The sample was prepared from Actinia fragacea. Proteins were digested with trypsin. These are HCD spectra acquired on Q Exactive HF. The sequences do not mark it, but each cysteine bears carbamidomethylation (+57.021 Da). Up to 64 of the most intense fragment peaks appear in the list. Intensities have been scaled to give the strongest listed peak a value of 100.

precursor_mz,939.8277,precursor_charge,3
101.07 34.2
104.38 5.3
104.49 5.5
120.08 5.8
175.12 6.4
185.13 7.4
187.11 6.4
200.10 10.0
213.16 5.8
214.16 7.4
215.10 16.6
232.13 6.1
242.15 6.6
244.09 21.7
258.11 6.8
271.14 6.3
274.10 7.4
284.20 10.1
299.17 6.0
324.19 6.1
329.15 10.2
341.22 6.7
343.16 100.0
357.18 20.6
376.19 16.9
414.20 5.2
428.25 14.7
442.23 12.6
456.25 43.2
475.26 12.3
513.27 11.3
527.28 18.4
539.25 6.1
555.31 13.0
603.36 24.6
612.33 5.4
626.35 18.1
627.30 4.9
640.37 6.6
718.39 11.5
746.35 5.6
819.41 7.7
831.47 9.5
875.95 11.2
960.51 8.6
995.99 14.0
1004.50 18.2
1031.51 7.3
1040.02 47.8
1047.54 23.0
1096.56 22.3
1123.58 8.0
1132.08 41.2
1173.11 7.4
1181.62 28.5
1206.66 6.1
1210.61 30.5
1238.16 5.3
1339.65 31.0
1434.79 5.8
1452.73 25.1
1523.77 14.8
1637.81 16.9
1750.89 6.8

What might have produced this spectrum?
1) VDQIVAIAQELNALEYSEIDKVNSR (prob. 0.99)

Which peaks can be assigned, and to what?
101.07 -> imm(Q) | 175.12 -> y1 | 185.13 -> int(AI) | 187.11 -> a2 | 200.10 -> int(AQ) | 213.16 -> int(IV) | 214.16 -> int(QI-CO) | 215.10 -> b2 | 242.15 -> int(QI) | 244.09 -> int(DQ) | 258.11 -> int(QE) | 284.20 -> int(IVA) | 299.17 -> int(LNA) | 329.15 -> int(AQE) | 341.22 -> int(QIV) | 343.16 -> b3 | 357.18 -> int(DQI) | 376.19 -> y3 | 428.25 -> a4 | 442.23 -> int(IAQE) | 456.25 -> b4 | 475.26 -> y4 | 555.31 -> b5 | 603.36 -> y5 | 626.35 -> b6 | 718.39 -> y6 | 819.41 -> y14++ | 831.47 -> y7 | 875.95 -> y15++ | 960.51 -> y8 | 995.99 -> y17-NH3++ | 1004.50 -> y17++ | 1031.51 -> y18-NH3++ | 1040.02 -> y18++ | 1047.54 -> y9 | 1096.56 -> y19++ | 1123.58 -> y20-NH3++ | 1132.08 -> y20++ | 1173.11 -> y21-NH3++ | 1181.62 -> y21++ | 1210.61 -> y10 | 1238.16 -> y22++ | 1339.65 -> y11 | 1452.73 -> y12 | 1523.77 -> y13 | 1637.81 -> y14 | 1750.89 -> y15

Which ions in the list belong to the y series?
y1, y3, y4, y5, y6, y7, y8, y9, y10, y11, y12, y13, y14, y15, y17, y18, y19, y20, y21 and y22.

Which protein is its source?
Alpha-actinin-1-like (LOC116297027, A0A6P8HXB0, Actinia tenebrosa), residues 446 to 470.

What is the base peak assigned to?
m/z: 343.16 | Ion: b3 | Description: the first 3 residues (VDQ), charge 1+

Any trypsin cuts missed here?
The number of missed sites is 1: after K21.